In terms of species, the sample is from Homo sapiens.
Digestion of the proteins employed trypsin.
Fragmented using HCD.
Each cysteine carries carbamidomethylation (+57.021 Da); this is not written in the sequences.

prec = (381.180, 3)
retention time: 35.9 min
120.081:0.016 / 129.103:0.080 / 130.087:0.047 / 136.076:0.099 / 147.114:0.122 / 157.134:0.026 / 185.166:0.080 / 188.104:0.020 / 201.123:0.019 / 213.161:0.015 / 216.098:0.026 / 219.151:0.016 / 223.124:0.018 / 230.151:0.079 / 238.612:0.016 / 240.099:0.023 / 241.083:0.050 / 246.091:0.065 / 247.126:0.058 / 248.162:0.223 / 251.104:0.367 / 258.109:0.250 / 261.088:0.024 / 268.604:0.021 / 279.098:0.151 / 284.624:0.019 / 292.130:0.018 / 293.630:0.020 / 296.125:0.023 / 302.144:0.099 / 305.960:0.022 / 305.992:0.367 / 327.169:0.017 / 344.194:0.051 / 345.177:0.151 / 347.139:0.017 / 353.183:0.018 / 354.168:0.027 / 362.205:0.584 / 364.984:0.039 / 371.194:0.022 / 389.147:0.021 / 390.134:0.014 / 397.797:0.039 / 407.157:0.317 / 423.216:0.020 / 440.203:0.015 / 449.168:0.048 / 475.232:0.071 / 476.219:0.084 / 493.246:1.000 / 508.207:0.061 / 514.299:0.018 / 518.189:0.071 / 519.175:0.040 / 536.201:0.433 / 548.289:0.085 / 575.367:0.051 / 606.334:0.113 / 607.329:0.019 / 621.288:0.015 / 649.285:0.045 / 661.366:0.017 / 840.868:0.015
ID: DYQELMNTK (0.99)
Modified residues: none
Elemental formula: C48H76N12O18S
Bonds covered: 7 of 8
Protein match: Keratin, type II cytoskeletal 1 (KRT1, P04264)
Measured neutral mass: 1140.518 Da
Order not fixed by the main ion series: D1-Y2
Matched peaks: 129.103 -> y1-H2O, 130.087 -> y1-NH3, 136.076 -> imm. Y, 147.114 -> y1, 188.104 -> int. NT-CO, 216.098 -> int. NT, 230.151 -> y2-H2O, 238.612 -> y4-NH3 2+, 240.099 -> int. QE-H2O, 246.091 -> int. MN, 247.126 -> y4 2+, 248.162 -> y2, 251.104 -> a2, 258.109 -> int. QE, 261.088 -> b2-H2O, 279.098 -> b2, 292.130 -> int. YQ, 344.194 -> y3-H2O, 345.177 -> y3-NH3, 347.139 -> int. MNT, 353.183 -> int. QEL-H2O, 362.205 -> y3, 371.194 -> int. QEL, 389.147 -> b3-H2O, 390.134 -> b3-NH3, 407.157 -> b3, 423.216 -> y7-H2O 2+, 475.232 -> y4-H2O, 476.219 -> y4-NH3, 493.246 -> y4, 508.207 -> a4, 518.189 -> b4-H2O, 519.175 -> b4-NH3, 536.201 -> b4, 606.334 -> y5, 621.288 -> a5, 649.285 -> b5